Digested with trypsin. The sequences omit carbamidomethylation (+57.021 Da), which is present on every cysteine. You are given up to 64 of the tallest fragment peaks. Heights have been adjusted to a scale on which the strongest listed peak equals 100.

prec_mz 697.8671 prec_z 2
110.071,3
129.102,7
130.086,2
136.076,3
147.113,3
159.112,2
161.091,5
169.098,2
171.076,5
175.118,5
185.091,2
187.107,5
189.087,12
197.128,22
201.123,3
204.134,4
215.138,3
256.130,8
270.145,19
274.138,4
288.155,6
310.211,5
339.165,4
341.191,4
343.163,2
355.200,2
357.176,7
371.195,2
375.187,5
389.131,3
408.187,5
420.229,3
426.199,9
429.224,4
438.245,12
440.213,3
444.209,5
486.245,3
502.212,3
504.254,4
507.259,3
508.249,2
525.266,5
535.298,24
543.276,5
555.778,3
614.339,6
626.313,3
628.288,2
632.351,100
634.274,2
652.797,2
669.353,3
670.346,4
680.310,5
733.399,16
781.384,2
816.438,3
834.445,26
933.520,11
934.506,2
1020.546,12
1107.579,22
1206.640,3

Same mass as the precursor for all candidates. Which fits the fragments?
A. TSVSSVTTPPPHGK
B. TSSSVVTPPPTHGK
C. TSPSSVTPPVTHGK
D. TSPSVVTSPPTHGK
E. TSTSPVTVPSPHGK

Option A, TSVSSVTTPPPHGK.

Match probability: 99%
Peak labels: Imm-H (110.071), y1-H2O (129.102), y1-NH3 (130.086), y1 (147.113), a2 (161.091), b2-H2O (171.076), y2-NH3 (187.107), b2 (189.087), VT internal (201.123), y2 (204.134), SVS-H2O internal (256.130), b3-H2O (270.145), SVS internal (274.138), b3 (288.155), y3 (341.191), b4-H2O (357.176), b4 (375.187), PPPH internal (429.224), y4 (438.245), b5-H2O (444.209), PPPHG internal (486.245), y5 (535.298), b6-H2O (543.276), y6 (632.351), y7 (733.399), y8-H2O (816.438), y8 (834.445), y9 (933.520), y10 (1020.546), y11 (1107.579), y12 (1206.640)